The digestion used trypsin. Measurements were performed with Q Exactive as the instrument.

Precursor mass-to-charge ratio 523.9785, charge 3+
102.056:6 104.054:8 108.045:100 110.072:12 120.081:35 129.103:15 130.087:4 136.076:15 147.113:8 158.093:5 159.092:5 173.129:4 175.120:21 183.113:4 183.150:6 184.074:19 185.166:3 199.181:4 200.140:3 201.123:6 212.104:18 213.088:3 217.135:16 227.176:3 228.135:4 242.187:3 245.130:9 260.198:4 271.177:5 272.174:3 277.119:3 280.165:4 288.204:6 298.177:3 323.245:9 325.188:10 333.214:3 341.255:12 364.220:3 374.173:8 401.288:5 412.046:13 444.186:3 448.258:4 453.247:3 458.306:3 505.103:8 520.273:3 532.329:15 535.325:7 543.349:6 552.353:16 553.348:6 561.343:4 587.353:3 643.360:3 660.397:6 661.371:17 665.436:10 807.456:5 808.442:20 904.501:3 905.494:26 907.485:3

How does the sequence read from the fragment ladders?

The precursor at m/z 523.9785, charge 3+, has a neutral mass of 1568.914 Da.

The y-ion series, read from the C-terminus, with a start of 19.018 (water plus a proton):
y1 175.120: +156.102 = R
y2 288.204: +113.084 = L/I
y3 401.288: +113.084 = L/I
y4 532.329: +131.041 = M
y5 661.371: +129.042 = perhaps E
y6 808.442: +147.071 = F
y7 905.494: +97.052 = P
From: last y ion; to: whole peptide (MH+); difference: 664.43 = an unassigned stretch

With a proton (1.007) as the starting point, the b ladder from the N-terminus reads:
b2 242.187: +241.180 = a gap that could be K + L/I
b3 341.255: +99.068 = V
b5 552.353: +211.098 = a gap that could be N + P
b6 665.436: +113.083 = L/I

Putting the steps together: [gap 241.180]V[gap 211.098]LPF[gap 129.042]MLLR. This is not a full sequence. L = Leu or Ile.

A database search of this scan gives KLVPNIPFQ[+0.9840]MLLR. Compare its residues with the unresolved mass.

KL weighs 241.179, for the gap of 241.180.
PN weighs 211.096, for the gap of 211.098.
Q[+0.9840] weighs 129.043, for the gap of 129.042.
The whole peptide comes to 1568.911 Da, against 1568.914 measured.

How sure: near certain
Matched peaks:
104.054  imm(M)
120.081  imm(F)
158.093  y(1)-NH3
175.120  y(1)
242.187  b(2)
271.177  y(2)-NH3
288.204  y(2)
323.245  b(3)-H2O
325.188  internal-PNI
341.255  b(3)
374.173  internal-PFQ[+0.9840]
401.288  y(3)
453.247  y(7)^2+
532.329  y(4)
535.325  b(5)-NH3
552.353  b(5)
661.371  y(5)
665.436  b(6)
808.442  y(6)
905.494  y(7)